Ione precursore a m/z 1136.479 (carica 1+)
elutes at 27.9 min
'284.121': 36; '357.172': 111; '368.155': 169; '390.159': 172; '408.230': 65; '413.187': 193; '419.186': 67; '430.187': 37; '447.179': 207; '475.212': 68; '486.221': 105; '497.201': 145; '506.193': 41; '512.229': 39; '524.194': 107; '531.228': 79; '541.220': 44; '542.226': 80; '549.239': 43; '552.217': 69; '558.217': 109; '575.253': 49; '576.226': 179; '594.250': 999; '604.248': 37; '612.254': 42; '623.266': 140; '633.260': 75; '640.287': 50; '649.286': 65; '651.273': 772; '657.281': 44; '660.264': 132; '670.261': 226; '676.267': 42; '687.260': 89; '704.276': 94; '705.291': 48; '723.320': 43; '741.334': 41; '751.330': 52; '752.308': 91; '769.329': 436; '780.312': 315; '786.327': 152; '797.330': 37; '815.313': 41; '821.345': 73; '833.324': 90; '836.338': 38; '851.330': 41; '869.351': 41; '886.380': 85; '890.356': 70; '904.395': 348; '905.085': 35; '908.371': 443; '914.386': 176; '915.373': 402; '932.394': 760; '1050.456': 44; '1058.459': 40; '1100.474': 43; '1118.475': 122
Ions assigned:
368.155	y2 +YW
497.201	y3 +E
594.250	y4 +P
651.273	y5 +G
780.312	y6 +E
908.371	y7 +Q
357.172	b3 +VEQ
486.221	b4 +E
640.287	b6 +GP
769.329	b7 +E
932.394	b8 +Y
633.260	y5-H2O
890.356	y7-H2O
623.266	b6-NH3
751.330	b7-H2O
752.308	b7-NH3
914.386	b8-H2O
915.373	b8-NH3
741.334	a7
904.395	a8
1118.475	prec-H2O
284.121	internal EGP
390.159	internal PEY
447.179	internal GPEY
First choice: VEQEGPEYW 0.99
Modified residues: none; Formula: C52H69N11O18; Monoisotopic mass: 1135.4822 Da; Intensity explained: 68%; Cleavages seen: 7 of 8; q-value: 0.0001; Observed mass: 1135.472 Da

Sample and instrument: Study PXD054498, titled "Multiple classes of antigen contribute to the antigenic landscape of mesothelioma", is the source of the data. The analysed material came from Homo sapiens. Sample conditions: material: pleural effusion cells; clinical group: epithelioid malignant pleural mesothelioma; extract: HLA class I peptides (W6/32 immunoprecipitation). Protease treatment was omitted before the peptides were measured. Run on Bruker Daltonics timsTOF series.